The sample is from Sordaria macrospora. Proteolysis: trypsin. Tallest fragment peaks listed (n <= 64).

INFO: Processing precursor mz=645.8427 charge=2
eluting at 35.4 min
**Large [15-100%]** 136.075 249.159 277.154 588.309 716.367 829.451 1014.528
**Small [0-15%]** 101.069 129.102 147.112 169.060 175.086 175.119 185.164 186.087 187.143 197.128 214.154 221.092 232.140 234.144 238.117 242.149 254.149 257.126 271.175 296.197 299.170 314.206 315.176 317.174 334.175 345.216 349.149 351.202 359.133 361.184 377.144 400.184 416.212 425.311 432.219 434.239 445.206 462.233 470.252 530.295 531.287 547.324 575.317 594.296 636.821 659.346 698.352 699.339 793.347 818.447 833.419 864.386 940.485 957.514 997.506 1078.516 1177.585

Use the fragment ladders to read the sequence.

Converting the precursor at m/z 645.8427 (2+) to neutral mass gives 1289.671 Da.

The y ladder begins at 19.018 (water plus a proton) and is read from the C-terminus:
y1 175.119: +156.101 = R
y2 232.140: +57.021 = G
y3 361.184: +129.044 = E
y4 432.219: +71.035 = A
y5 531.287: +99.068 = V
y6 588.309: +57.022 = G
y7 659.346: +71.037 = A
y8 716.367: +57.021 = G
y9 829.451: +113.084 = L/I
y10 957.514: +128.063 = Q
y11 1014.528: +57.014 = G
y12 1177.585: +163.057 = Y
Spacing between the final y ion and MH+: 113.09 = L/I

b series, N-terminal residue first, counted from a proton (1.007):
b2 277.154: +276.147 = a gap, perhaps L/I + Y
b3 334.175: +57.021 = G
b4 462.233: +128.058 = Q
b5 575.317: +113.084 = L/I

The matched peptide reads LYGQIGAGVAEGR and has a calculated mass of 1289.673 Da. The masses do not tell L from I, so that choice is not read from the ladders.

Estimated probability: 99%
Interpreted peaks:
mz,ion
136.075,immonium Y
175.119,y1
186.087,int GQ
214.154,int QI-28
221.092,int YG
232.140,y2
242.149,int QI
249.159,a2
277.154,b2
299.170,int GQI
334.175,b3
349.149,int YGQ
361.184,y3
432.219,y4
434.239,a4
445.206,b4-17
462.233,b4
470.252,y10-18^2+
531.287,y5
547.324,a5
575.317,b5
588.309,y6
659.346,y7
698.352,y8-18
699.339,y8-17
716.367,y8
829.451,y9
940.485,y10-17
957.514,y10
997.506,y11-17
1014.528,y11
1177.585,y12